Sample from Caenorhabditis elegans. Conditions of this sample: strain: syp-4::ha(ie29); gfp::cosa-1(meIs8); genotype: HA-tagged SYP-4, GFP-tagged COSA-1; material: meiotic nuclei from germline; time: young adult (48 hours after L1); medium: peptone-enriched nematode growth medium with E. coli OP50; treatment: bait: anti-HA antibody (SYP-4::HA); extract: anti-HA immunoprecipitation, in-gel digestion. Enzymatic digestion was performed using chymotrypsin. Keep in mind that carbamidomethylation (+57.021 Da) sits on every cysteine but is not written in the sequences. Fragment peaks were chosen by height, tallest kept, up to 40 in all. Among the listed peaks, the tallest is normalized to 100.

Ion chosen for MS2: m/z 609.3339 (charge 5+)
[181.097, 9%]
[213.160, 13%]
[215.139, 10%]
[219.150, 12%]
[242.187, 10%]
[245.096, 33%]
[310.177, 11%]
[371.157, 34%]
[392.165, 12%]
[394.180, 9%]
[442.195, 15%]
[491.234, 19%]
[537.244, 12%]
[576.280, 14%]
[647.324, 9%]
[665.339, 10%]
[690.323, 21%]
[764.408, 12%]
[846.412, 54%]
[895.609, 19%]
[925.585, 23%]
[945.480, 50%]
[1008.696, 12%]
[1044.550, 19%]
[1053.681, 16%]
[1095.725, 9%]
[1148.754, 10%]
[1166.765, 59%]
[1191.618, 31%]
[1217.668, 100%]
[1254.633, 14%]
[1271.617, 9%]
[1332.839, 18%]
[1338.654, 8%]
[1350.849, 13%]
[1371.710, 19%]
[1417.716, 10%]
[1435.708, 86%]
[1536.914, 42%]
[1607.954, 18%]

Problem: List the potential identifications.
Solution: LKGGAKKVIISAPSADAPM(ox)FVVGVNHEKY (confidence 99%)

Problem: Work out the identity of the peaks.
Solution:
mz,ion
1435.71,y12
1166.77,b12
846.41,y7
945.48,y8
1536.91,b16
371.16,internal PSAD
245.10,internal PM(ox)
1191.62,y10
690.32,y5
1044.55,y9
491.23,internal PM(ox)FV
895.61,b9
1371.71,y12-64
1607.95,b17
1332.84,b14-18
442.20,internal PSADA
576.28,y4
1350.85,b14
213.16,internal VI
392.17,internal PM(ox)F
1008.70,b10
310.18,y2
242.19,b2
1148.75,b12-18
647.32,internal PM(ox)FVVG
394.18,internal M(ox)FV
1095.73,b11
1338.65,y11

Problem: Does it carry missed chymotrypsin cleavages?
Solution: 2 found, after L1 and F20.

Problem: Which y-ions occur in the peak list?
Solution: y2, y4, y5, y7, y8, y9, y10, y11 and y12.

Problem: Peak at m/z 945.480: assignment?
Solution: m/z 945.480 = y8; the last 8 residues (VGVNHEKY), charge 1+.

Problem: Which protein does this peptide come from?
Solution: Glyceraldehyde-3-phosphate dehydrogenase 2 (gpd-2, P17329), residues 117 to 145 (not unique: other genes encoding it, 1).